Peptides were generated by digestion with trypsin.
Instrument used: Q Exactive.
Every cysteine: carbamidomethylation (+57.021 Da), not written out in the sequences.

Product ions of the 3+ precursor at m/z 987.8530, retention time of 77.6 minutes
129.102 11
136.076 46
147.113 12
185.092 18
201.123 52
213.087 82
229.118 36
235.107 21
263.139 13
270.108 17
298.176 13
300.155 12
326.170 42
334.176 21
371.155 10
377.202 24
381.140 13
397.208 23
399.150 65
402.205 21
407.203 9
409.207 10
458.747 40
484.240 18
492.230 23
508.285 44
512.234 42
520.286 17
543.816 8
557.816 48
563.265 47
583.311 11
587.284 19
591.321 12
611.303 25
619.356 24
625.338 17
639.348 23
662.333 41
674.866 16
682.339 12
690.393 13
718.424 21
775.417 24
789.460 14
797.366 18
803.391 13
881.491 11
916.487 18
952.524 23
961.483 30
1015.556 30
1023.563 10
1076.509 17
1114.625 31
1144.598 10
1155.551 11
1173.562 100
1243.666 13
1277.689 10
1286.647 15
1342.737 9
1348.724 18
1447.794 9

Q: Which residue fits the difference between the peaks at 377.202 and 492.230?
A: Taking the difference yields 115.028, in agreement with aspartate (D), residue mass 115.027.

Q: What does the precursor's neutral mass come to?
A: A neutral mass of 2960.537 Da follows from (m/z − 1.00728) × 3.

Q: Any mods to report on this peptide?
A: None to report.

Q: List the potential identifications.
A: {"VEPDIAPTAHLVVYAVLPDGEIVADTEK": 0.98}

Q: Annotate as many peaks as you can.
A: {"147.113": "y1", "377.202": "y3", "492.230": "y4", "563.265": "y5", "662.333": "y6", "775.417": "y7", "961.483": "y9", "1076.509": "y10", "1173.562": "y11", "587.284": "y11++", "1286.647": "y12", "229.118": "b2", "326.170": "b3", "1144.598": "b11", "1243.666": "b12", "1342.737": "b13", "129.102": "y1-H2O", "1155.551": "y11-H2O", "201.123": "a2", "298.176": "a3", "270.108": "internal-PDG", "300.155": "internal-DIA", "334.176": "internal-VYA", "397.208": "internal-PDIA", "399.150": "internal-PDGE", "407.203": "internal-PTAH", "512.234": "internal-PDGEI", "520.286": "internal-PTAHL", "611.303": "internal-PDGEIV", "619.356": "internal-PTAHLV", "136.076": "immonium Y"}

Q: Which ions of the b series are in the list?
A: b2, b3, b11, b12 and b13.